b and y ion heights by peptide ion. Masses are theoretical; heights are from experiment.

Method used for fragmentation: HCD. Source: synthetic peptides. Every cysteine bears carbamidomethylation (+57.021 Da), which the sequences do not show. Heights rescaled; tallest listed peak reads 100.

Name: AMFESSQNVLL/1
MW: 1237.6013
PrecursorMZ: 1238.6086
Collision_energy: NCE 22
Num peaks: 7
566.23 4 b5
673.39 4 y6
760.42 4 y7
781.32 10 b7
895.36 17 b8
994.43 100 b9
1107.51 48 b10

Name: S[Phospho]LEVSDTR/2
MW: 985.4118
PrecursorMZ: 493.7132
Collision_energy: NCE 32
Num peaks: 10
175.12 6 y1
239.62 2 y4(2+)
276.17 92 y2
281.09 6 b2
391.19 8 y3
410.13 9 b3
478.23 55 y4
577.29 100 y5
706.34 60 y6
819.42 9 y7

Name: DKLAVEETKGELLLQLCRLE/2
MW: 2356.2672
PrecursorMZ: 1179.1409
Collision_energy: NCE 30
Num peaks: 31
244.13 18 b2
357.21 22 b3
417.25 15 y3
428.25 41 b4
527.32 59 b5
577.28 41 y4
656.36 23 b6
690.36 50 y5
785.40 34 b7
818.42 64 y6
851.46 7 y14(2+)
886.45 36 b8
931.50 66 y7
965.52 39 y16(2+)
1001.04 76 y17(2+)
1014.55 78 b9
1044.59 41 y8
1049.07 28 b18(2+)
1057.58 73 y18(2+)
1071.57 15 b10
1105.61 54 b19(2+)
1121.63 91 y19(2+)
1157.67 45 y9
1200.61 19 b11
1286.71 12 y10
1313.69 16 b12
1343.74 100 y11
1426.78 12 b13
1471.83 23 y12
1539.86 8 b14
1572.88 11 y13

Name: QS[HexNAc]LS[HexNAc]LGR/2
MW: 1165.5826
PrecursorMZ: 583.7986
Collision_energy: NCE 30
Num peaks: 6
175.12 90 y1
232.14 56 y2
345.22 54 y3
635.34 63 y4
748.42 100 y5
1038.53 13 y6

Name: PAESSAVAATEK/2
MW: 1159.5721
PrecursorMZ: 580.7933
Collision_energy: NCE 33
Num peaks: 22
147.11 14 y1
169.10 100 b2
276.16 10 y2
298.14 52 b3
377.20 24 y3
385.17 17 b4
388.71 4 y8(2+)
448.24 22 y4
472.20 4 b5
519.28 40 y5
532.27 2 y11(2+)
543.24 8 b6
618.35 22 y6
642.31 7 b7
689.38 24 y7
713.35 6 b8
776.41 29 y8
784.38 3 b9
863.45 63 y9
885.43 1 b10
992.49 80 y10
1063.53 67 y11

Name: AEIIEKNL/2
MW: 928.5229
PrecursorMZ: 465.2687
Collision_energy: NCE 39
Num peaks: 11
132.10 19 y1
201.09 100 b2
246.14 14 y2
308.69 2 y5(2+)
314.17 19 b3
374.24 39 y3
427.26 2 b4
503.28 25 y4
616.37 16 y5
729.45 4 y6
798.44 2 b7

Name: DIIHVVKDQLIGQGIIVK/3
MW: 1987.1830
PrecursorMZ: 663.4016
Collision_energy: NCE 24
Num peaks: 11
229.12 17 b2
479.26 17 b4
578.33 17 b5
581.33 50 b10(2+)
637.88 50 b11(2+)
677.40 33 b6
705.94 33 y13(2+)
714.45 100 y7
755.47 33 y14(2+)
824.00 50 y15(2+)
827.53 50 y8

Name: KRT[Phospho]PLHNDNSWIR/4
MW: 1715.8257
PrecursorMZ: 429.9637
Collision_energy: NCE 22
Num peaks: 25
175.12 17 y1
233.61 39 b3(2+)
237.64 4 y3(2+)
281.16 9 y4(2+)
288.20 100 y2
309.82 4 b7(3+)
338.18 3 y5(2+)
348.17 33 b8(3+)
386.18 21 b9(3+)
407.21 12 b6(2+)
415.19 9 b10(3+)
417.88 17 y10(3+)
464.23 6 b7(2+)
466.22 12 b3
474.28 71 y3
477.22 4 b11(3+)
521.25 10 y8(2+)
521.75 19 b8(2+)
561.31 32 y4
578.77 54 b9(2+)
622.28 30 b10(2+)
626.32 25 y10(2+)
675.36 18 y5
676.35 6 b5
790.38 3 y6